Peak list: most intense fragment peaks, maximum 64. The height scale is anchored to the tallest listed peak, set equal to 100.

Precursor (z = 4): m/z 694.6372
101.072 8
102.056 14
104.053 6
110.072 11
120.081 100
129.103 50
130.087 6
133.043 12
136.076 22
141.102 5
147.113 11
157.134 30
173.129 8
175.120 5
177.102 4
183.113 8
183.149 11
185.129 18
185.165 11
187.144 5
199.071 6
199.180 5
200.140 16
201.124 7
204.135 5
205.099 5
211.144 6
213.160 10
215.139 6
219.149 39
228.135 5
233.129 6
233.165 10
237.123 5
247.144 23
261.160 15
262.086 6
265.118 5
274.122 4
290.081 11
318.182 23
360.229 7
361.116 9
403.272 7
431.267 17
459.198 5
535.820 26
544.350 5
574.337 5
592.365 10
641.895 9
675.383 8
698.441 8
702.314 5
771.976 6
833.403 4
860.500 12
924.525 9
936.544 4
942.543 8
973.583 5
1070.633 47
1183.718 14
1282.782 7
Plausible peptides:
- FVALIC[+57.0215]EASGGGAFLVLPLGKTGRVDK - high
Chemical formula: C126H207N33O35S
Monoisotopic mass: 2774.5153 Da
Cleavages seen: 15 of 26
Protein match: Coronin-1A (CORO1A, P31146)
Residues: 46-72
Protein's organism: Homo sapiens
Neutral mass: 2774.520 Da
Residues the ladder does not order: F1-V2, C6-A8, S9-A13, G20-K21, G23-D26
Marked peaks: 147.113: y1, 574.337: y5, 675.383: y6, 860.500: y8, 973.583: y9, 1070.633: y10, 535.820: y10++, 1183.718: y11, 592.365: y11++, 1282.782: y12, 641.895: y12++, 698.441: y13++, 771.976: y14++, 936.544: y19++, 247.144: b2, 318.182: b3, 431.267: b4, 544.350: b5, 129.103: y1-H2O, 130.087: y1-NH3, 219.149: a2, 403.272: a4, 157.134: AL-CO internal, 183.149: LP-CO internal, 185.129: AL internal, 185.165: LV-CO internal, 211.144: LP internal, 213.160: LV internal, 233.165: FL-CO internal, 261.160: FL internal, 262.086: C[+57.0215]E-CO internal, 274.122: IC[+57.0215] internal, 290.081: C[+57.0215]E internal, 360.229: FLV internal, 361.116: C[+57.0215]EA internal, 102.056: immonium E, 120.081: immonium F, 133.043: immonium C(cam)

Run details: Species of origin: Homo sapiens. Sample conditions: material: peripheral blood mononuclear cells; treatment: inflammatory stimulation plus dexamethasone; extract: nuclear proteins; method: Q Exactive LC-MS/MS. The proteins were cleaved with trypsin. Fragmentation method: HCD.